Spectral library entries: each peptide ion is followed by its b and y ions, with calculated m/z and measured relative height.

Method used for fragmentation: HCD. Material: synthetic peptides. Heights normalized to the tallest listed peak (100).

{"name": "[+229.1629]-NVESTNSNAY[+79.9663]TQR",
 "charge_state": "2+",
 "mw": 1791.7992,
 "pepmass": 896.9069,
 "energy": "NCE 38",
 "peaks": [[175.119, 54, "y1"], [303.178, 14, "y2"], [344.213, 100, "b1"], [404.225, 17, "y3"], [443.282, 47, "b2"], [572.324, 63, "b3"], [647.255, 6, "y4"], [659.356, 21, "b4"], [718.292, 16, "y5"], [760.404, 18, "b5"], [832.335, 12, "y6"], [874.447, 18, "b6"], [919.367, 16, "y7"], [961.479, 10, "b7"], [1033.410, 10, "y8"], [1075.522, 18, "b8"], [1134.458, 12, "y9"], [1146.559, 17, "b9"], [1221.490, 22, "y10"], [1350.532, 10, "y11"], [1389.589, 3, "b10"], [1449.601, 13, "y12"], [1618.695, 11, "b12"]]}

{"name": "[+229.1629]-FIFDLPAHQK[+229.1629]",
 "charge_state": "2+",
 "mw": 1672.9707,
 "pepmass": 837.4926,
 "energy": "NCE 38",
 "peaks": [[376.276, 38, "y1"], [377.239, 62, "b1"], [405.245, 2, "y5++"], [461.787, 2, "y6++"], [490.323, 30, "b2"], [504.334, 40, "y2"], [637.391, 10, "b3"], [641.393, 29, "y3"], [649.377, 2, "y9++"], [712.430, 7, "y4"], [752.418, 100, "b4"], [809.483, 52, "y5"], [865.502, 25, "b5"], [922.567, 23, "y6"], [962.555, 6, "b6"], [1033.592, 10, "b7"], [1037.594, 6, "y7"], [1170.651, 7, "b8"], [1184.662, 10, "y8"], [1297.747, 6, "y9"], [1298.709, 4, "b9"]]}

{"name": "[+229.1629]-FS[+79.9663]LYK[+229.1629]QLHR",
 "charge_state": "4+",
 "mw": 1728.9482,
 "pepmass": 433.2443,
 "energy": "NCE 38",
 "peaks": [[156.593, 7, "y2++"], [175.119, 68, "y1"], [213.135, 3, "y3++"], [312.178, 48, "y2"], [377.239, 28, "b1"], [425.262, 56, "y3"], [455.793, 100, "y5++"], [537.325, 31, "y6++"], [544.237, 4, "b2"], [553.320, 41, "y4"], [589.325, 5, "b5++"]]}

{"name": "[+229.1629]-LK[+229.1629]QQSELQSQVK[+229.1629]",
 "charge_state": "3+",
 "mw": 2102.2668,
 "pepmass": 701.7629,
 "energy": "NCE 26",
 "peaks": [[302.205, 2, "y3++"], [343.254, 6, "b1"], [345.721, 2, "y4++"], [350.760, 6, "b2++"], [376.276, 45, "y1"], [409.750, 5, "y5++"], [414.789, 6, "b3++"], [466.292, 4, "y6++"], [475.344, 32, "y2"], [478.818, 20, "b4++"], [522.334, 14, "b5++"], [586.856, 64, "b6++"], [603.403, 23, "y3"], [643.398, 73, "b7++"], [690.435, 61, "y4"], [707.427, 100, "b8++"], [750.943, 37, "b9++"], [814.972, 39, "b10++"], [818.493, 27, "y5"], [864.506, 33, "b11++"], [881.017, 8, "y11++"], [931.577, 14, "y6"], [956.629, 2, "b4"], [1147.652, 5, "y8"], [1275.711, 2, "y9"], [1285.788, 4, "b7"], [1500.879, 1, "b9"]]}

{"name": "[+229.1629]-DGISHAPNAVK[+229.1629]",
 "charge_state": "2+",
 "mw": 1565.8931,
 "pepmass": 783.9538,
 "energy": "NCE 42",
 "peaks": [[345.197, 20, "b1"], [376.276, 79, "y1"], [402.219, 68, "b2"], [475.344, 26, "y2"], [515.303, 55, "b3"], [546.381, 24, "y3"], [602.335, 73, "b4"], [660.424, 16, "y4"], [739.394, 96, "b5"], [757.477, 100, "y5"], [810.431, 35, "b6"], [828.514, 30, "y6"]]}

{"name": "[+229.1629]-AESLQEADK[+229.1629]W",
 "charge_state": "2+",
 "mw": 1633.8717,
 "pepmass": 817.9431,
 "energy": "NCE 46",
 "peaks": [[301.207, 67, "b1"], [430.250, 100, "b2"], [517.282, 94, "b3"], [562.355, 41, "y2"], [630.366, 31, "b4"], [677.382, 5, "y3"], [748.419, 7, "y4"], [758.425, 27, "b5"], [877.462, 3, "y5"], [887.467, 13, "b6"], [958.504, 3, "b7"], [1005.520, 1, "y6"], [1073.531, 6, "b8"]]}

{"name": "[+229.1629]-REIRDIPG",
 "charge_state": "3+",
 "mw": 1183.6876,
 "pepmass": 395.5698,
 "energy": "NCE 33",
 "peaks": [[173.092, 100, "y2"], [193.639, 9, "b1++"], [258.161, 7, "b2++"], [286.176, 14, "y3"], [392.753, 9, "b4++"], [450.267, 81, "b5++"], [506.809, 5, "b6++"], [515.314, 5, "b2"], [670.388, 5, "y6"], [799.431, 2, "y7"]]}